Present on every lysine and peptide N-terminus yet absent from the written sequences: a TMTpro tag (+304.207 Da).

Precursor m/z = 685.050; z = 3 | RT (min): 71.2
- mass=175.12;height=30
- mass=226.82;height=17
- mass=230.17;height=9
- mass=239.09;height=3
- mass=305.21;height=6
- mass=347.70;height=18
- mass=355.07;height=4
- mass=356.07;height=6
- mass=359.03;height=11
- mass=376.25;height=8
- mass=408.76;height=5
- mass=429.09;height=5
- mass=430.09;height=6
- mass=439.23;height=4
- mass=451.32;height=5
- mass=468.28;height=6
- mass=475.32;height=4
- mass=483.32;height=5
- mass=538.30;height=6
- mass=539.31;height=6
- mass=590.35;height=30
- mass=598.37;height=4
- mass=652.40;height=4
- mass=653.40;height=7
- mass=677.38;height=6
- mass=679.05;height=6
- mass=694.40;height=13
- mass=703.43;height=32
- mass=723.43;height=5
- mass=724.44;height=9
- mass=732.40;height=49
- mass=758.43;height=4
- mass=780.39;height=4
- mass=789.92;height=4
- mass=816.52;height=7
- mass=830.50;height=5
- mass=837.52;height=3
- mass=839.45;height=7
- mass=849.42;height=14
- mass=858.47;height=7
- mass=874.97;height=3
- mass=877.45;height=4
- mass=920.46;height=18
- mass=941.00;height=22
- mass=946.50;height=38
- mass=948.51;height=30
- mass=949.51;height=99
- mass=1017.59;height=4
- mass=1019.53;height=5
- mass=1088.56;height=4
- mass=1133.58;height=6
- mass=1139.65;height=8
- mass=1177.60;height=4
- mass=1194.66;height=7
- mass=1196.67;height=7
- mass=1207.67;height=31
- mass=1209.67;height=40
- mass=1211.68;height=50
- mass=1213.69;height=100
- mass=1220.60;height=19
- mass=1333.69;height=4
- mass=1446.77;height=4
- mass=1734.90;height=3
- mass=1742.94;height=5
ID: AVDLISNVAGDRVTYR
Probability correct: 0.99
Close rivals: n/a
Monoisotopic mass: 2052.1288 Da
Neutral mass: 2052.128 Da
Residues whose order the peaks leave open: S6-N7, V8-D11, T14-Y15
Annotation: 175.12 (y1), 305.21 (whole tag), 347.70 (y5++), 376.25 (b1), 439.23 (y3), 475.32 (b2), 538.30 (y4), 590.35 (b3), 677.38 (y5-NH3), 679.05 (precursor-H2O+++), 694.40 (y5), 703.43 (b4), 732.40 (y13++), 758.43 (b12++), 789.92 (y14++), 816.52 (b5), 839.45 (y15++), 849.42 (y7-NH3), 920.46 (y8-NH3), 1017.59 (b7), 1019.53 (y9-NH3), 1133.58 (y10-NH3), 1220.60 (y11-NH3), 1333.69 (y12-NH3), 1446.77 (y13-NH3)

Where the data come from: Cleaved with trypsin. The data come from Orbitrap Fusion Lumos.